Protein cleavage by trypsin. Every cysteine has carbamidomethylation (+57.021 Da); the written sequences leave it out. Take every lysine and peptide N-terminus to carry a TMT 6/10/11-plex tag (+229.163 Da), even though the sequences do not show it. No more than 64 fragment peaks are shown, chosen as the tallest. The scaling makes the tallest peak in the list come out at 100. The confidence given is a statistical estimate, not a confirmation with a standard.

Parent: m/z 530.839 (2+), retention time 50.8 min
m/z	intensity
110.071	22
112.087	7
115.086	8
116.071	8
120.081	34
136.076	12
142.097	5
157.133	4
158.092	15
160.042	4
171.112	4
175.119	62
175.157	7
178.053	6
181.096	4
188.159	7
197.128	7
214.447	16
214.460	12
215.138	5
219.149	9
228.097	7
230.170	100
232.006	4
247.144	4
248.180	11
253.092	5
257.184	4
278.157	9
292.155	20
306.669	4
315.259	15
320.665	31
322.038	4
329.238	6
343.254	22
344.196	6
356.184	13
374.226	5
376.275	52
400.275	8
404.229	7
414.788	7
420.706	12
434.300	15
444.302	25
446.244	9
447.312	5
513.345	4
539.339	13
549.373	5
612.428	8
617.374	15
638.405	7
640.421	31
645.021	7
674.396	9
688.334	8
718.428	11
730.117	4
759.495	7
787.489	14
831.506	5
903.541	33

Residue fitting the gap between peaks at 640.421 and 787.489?
Gap 147.068: phenylalanine (F), residue mass 147.068.

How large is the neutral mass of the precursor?
A neutral mass of 1059.663 Da follows from (m/z − 1.00728) × 2.

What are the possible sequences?
ITPVFVR
How sure: fairly high

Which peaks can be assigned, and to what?
- 175.12: y_1
- 617.37: y_5
- 718.43: y_6
- 343.25: b_1
- 444.30: b_2
- 640.42: b_4
- 787.49: b_5
- 158.09: y_1-NH3
- 404.23: y_3-NH3
- 315.26: a_1
- 612.43: a_4
- 759.50: a_5
- 344.20: int(PVF)
- 112.09: Imm-R-NH3
- 120.08: Imm-F
- 230.17: tag ion